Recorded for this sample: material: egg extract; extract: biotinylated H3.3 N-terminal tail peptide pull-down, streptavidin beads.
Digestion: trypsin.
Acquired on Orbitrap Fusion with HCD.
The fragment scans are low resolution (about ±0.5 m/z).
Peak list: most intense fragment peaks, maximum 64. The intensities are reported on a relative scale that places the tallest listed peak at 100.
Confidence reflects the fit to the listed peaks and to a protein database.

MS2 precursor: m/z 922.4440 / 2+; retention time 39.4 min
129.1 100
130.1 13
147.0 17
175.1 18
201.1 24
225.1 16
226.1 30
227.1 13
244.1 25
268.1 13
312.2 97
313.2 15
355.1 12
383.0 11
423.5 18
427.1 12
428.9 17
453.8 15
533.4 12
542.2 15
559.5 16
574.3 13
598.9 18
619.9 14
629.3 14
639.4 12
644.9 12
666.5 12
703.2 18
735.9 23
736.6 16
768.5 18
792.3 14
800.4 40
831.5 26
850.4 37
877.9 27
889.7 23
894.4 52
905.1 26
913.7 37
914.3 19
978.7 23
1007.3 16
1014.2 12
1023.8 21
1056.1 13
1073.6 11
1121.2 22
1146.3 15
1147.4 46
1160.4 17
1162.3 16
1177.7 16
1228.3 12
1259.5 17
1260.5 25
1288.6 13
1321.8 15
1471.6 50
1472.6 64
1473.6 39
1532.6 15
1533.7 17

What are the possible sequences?
[+42.0106]-SDKPDLSEVEKFDHR
Reliability: very high
Not ruled out: -

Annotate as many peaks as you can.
[(312.2, "y2+"), (1471.6, "y12+"), (800.4, "y13++"), (913.7, "precursor-H2O++"), (831.5, "y6+"), (914.3, "b8+"), (175.1, "y1+"), (1259.5, "y10+"), (1533.7, "b13+ 13C"), (736.6, "y12++"), (1532.6, "b13+"), (1146.3, "y9+"), (574.3, "y4+"), (355.1, "b3-H2O+"), (427.1, "y3+")]